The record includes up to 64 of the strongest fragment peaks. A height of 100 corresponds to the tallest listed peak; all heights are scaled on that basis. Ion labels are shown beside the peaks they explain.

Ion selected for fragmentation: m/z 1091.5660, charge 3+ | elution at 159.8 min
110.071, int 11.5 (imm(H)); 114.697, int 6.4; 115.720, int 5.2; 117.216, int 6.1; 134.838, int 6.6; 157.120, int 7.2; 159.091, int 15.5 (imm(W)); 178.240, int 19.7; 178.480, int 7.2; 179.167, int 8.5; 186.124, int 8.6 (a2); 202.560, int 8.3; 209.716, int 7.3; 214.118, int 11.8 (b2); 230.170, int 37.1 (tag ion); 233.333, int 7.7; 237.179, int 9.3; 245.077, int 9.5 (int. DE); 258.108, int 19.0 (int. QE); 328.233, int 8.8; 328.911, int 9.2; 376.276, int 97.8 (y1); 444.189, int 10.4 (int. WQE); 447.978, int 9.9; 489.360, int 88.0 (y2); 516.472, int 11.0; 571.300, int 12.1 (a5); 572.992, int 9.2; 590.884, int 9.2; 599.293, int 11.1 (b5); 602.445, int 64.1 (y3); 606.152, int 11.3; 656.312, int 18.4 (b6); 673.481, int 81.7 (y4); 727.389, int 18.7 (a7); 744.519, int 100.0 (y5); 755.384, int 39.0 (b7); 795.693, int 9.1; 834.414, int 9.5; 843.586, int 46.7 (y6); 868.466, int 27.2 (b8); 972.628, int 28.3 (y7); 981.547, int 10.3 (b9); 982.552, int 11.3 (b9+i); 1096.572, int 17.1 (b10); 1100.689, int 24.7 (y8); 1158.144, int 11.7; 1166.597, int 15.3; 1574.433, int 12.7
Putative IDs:
#1 NVTFHGVLLDSLMDEGGNSWQEVAALLK(tmt) 0.99
Calculated mass: 3271.6750 Da; Precursor error: +0.4 ppm; Backbone bonds with an ion: 15 of 27; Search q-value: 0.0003; Species: Felis catus; Order taken from the database: N1-V2, T3-H5, S11-W20

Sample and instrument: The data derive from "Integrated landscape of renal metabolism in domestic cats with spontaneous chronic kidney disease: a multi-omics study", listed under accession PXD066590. The sample analysed here came from Felis catus. The sample: material: kidney medulla. Digested with trypsin. Spectrometer: Orbitrap Fusion Lumos.